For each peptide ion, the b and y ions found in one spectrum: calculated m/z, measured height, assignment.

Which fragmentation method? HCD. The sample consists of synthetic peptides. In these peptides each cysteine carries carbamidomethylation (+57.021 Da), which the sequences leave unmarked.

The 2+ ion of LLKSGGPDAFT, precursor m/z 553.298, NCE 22
120.066 230 y1
227.175 340 b2
267.134 410 y2
338.171 30 y3
355.270 70 b3
384.716 40 b8^2
420.235 420 b9^2
442.302 30 b4
493.769 569 b10^2
496.756 60 y10^2
499.324 50 b5
550.251 50 y5
556.345 60 b6
607.272 50 y6
664.294 30 y7
751.326 170 y8
768.425 120 b8
839.462 999 b9
879.421 809 y9
986.531 370 b10
992.505 120 y10

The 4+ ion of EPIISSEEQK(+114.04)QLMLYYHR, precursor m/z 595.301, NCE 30
175.119 210 y1
227.103 30 b2
238.124 40 y3^2
312.178 180 y2
319.656 140 y4^2
376.198 170 y5^2
441.718 90 y6^2
475.241 569 y3
498.260 80 y7^2
562.289 50 y8^2
613.633 130 y13^3
628.312 40 b10^2
638.305 999 y4
642.644 380 y14^3
680.339 110 y15^3
683.358 190 y9^2
747.388 150 y10^2
751.389 869 y5
756.377 40 b7
811.909 220 y11^2
876.430 230 y12^2
882.429 539 y6
885.420 40 b8
919.946 180 y13^2
963.462 559 y14^2
995.513 210 y7
1020.004 50 y15^2
1123.572 100 y8
1365.710 40 y9

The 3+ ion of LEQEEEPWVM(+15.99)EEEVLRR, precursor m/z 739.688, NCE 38
175.119 999 y1
243.134 656 b2
336.711 125 y5^2
371.193 187 b3
401.233 156 y6^2
444.304 62 y3
465.754 62 y7^2
539.271 62 y8^2
543.373 156 y4
588.806 219 y9^2
672.415 156 y5
681.845 125 y10^2
730.372 812 y11^2
794.893 125 y12^2
801.458 187 y6
859.414 250 y13^2
923.936 62 y14^2
930.500 187 y7
987.965 62 y15^2

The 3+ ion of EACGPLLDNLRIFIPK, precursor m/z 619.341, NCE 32
147.113 90 y1
201.087 60 b2
244.166 999 y2
357.250 40 y3
361.118 70 b3
500.819 60 y8^2
558.332 140 y9^2
614.874 250 y10^2
671.416 120 y11^2
719.943 450 y12^2
748.453 529 y13^2
773.503 10 y6
828.469 130 y14^2
1000.630 40 y8
1115.657 80 y9
1228.741 40 y10
1341.825 10 y11

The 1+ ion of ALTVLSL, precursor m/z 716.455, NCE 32
185.128 387 b2
219.134 210 y2
286.176 999 b3
332.218 97 y3
385.245 660 b4
498.329 81 b5
585.361 48 b6

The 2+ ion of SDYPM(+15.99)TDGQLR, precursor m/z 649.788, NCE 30
175.119 30 y1
203.066 60 b2
288.203 10 y2
366.130 30 b3
418.700 20 y7^2
463.182 10 b4
467.227 999 y8^2
473.283 90 y4
548.758 150 y9^2
588.310 60 y5
689.358 210 y6
836.393 120 y7
933.446 330 y8
1096.509 20 y9

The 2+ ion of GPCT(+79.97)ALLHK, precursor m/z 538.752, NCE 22
147.113 999 y1
284.172 919 y2
315.112 519 b3
397.256 649 y3
461.714 879 y7^2
510.241 949 y8^2
510.340 420 y4
581.377 559 y5
680.247 300 b6
762.391 470 y6
793.331 450 b7
922.422 450 y7
930.390 809 b8

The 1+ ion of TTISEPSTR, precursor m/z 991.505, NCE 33
175.119 220 y1
203.103 60 b2
276.167 70 y2
316.187 30 b3
403.219 40 b4
460.251 999 y4
532.261 30 b5
589.294 50 y5
676.326 30 y6
789.410 30 y7
890.458 40 y8

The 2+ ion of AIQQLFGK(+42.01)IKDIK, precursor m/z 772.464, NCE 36
147.113 430 y1
185.128 440 b2
260.197 719 y2
313.187 569 b3
441.246 360 b4
503.319 649 y4
554.330 140 b5
616.403 350 y5
786.508 170 y6
843.530 769 y7
928.525 30 b8
990.598 999 y8
1103.682 579 y9
1231.741 230 y10
1284.731 180 b11
1359.799 40 y11

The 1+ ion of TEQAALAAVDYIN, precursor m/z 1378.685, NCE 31
133.061 20 y1
231.098 110 b2
246.145 50 y2
359.156 410 b3
409.208 30 y3
430.193 450 b4
501.230 829 b5
614.314 689 b6
623.304 30 y5
685.352 999 b7
694.341 60 y6
756.389 889 b8
855.457 390 b9
970.484 140 b10
1133.547 70 b11
1246.631 30 b12

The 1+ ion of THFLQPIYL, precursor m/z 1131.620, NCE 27
239.114 140 b2
295.165 50 y2
386.182 240 b3
499.266 270 b4
505.302 160 y4
627.325 999 b5
633.361 100 y5
724.378 90 b6
837.462 220 b7
1000.525 230 b8

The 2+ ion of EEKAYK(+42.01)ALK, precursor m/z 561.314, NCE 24
147.113 400 y1
259.092 170 b2
260.197 190 y2
331.234 180 y3
387.187 120 b3
431.719 20 b7^2
432.271 989 y7^2
458.225 120 b4
496.792 699 y8^2
501.340 240 y4
621.288 20 b5
664.403 579 y5
735.440 999 y6
791.393 40 b6
862.430 90 b7
863.535 360 y7
975.515 190 b8

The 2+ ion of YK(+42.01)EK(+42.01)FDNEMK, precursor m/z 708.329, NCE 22
147.113 90 y1
278.153 90 y2
334.176 619 b2
463.219 160 b3
521.239 90 y4
569.756 30 b8^2
626.798 220 y9^2
633.324 190 b4
636.266 160 y5
780.393 40 b5
783.334 250 y6
895.420 70 b6
953.440 270 y7
1082.482 999 y8
1138.505 100 b8
1269.546 40 b9